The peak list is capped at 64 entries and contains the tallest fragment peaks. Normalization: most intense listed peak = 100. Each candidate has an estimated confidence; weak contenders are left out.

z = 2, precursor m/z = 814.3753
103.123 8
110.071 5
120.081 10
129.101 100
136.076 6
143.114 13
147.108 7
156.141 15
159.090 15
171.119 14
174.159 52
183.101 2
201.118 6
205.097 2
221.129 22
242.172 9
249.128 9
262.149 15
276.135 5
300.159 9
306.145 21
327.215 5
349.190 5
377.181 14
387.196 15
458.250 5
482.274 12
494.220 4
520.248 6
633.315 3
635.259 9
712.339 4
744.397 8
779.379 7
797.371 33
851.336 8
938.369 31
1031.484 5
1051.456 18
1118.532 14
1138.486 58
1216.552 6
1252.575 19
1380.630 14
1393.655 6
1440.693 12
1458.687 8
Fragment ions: y2 +SR = 262.15 | y5 +EED = 635.26 | y7 +TD = 851.34 | y8 +S = 938.37 | y9 +L = 1051.46 | y10 +S = 1138.49 | b2 +TF = 249.13 | b3 +G = 306.15 | b4 +A = 377.18 | a2 = 221.13 | a4 = 349.19 | int. FGA = 276.14 | immonium F = 120.08
Proposed sequence: TFGAISLSTDEEDSR
Confidence in the match: near certain, 99%
Chemical formula: C67H106N18O29 | Calculated mass: 1626.7373 Da | Mass error: -0.8 ppm | Matched intensity: 33% | Cleavages seen: 9 of 14 | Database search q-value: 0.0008 | Measured neutral mass: 1626.736 Da | Residues the ladder does not order: T1-F2, T9-D10, E11-D13, S14-R15

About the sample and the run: Digested with trypsin.